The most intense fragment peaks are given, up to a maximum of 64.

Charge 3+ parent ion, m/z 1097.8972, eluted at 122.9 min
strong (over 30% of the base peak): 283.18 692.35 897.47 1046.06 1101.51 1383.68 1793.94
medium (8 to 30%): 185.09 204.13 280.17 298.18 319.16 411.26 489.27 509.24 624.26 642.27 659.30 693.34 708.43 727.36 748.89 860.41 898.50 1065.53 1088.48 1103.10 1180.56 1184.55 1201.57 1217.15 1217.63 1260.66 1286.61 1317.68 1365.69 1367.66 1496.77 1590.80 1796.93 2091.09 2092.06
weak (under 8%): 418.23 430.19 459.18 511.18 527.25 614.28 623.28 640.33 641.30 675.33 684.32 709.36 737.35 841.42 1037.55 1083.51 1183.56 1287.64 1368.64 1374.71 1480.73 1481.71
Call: LSTNGADLSGGDLPSLPSILPGKPGSGGAGEAVDGK [0.90]
Mass error: +2.0 ppm
Intensity explained: 67%
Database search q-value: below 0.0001
Order taken from the database: L1-A6, S9-D12, P14-L16, P17-I19, P21-K23, P24-S26, G27-A29, G30-E31, G35-K36
Peak identities: 185.09 is int(PS); 204.13 is y2; 280.17 is int(LPS-H2O); 283.18 is int(PGK); 298.18 is int(LPS); 319.16 is y3; 411.26 is int(LPSL); 418.23 is y4; 489.27 is y5; 527.25 is b6-NH3; 642.27 is b7-NH3; 659.30 is b7; 675.33 is y7; 692.35 is y16^2; 748.89 is y17^2; 860.41 is y10; 897.47 is y20^2; 1046.06 is y23^2; 1083.51 is y13-H2O; 1088.48 is b12; 1101.51 is y13; 1183.56 is b13-H2O; 1184.55 is b13-NH3; 1201.57 is b13; 1260.66 is y28^2; 1374.71 is y30^2; 1383.68 is y16; 1480.73 is b16-H2O; 1481.71 is b16-NH3; 1496.77 is y17; 1793.94 is y20; 2091.09 is y23

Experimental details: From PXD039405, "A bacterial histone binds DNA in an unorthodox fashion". Recorded for this sample: organism: Bdellovibrio bacteriovorus; material: cells; extract: whole cell extract; method: Q Exactive, HCD, 120 min gradient. The protease here was trypsin. Precursor fragmentation: HCD.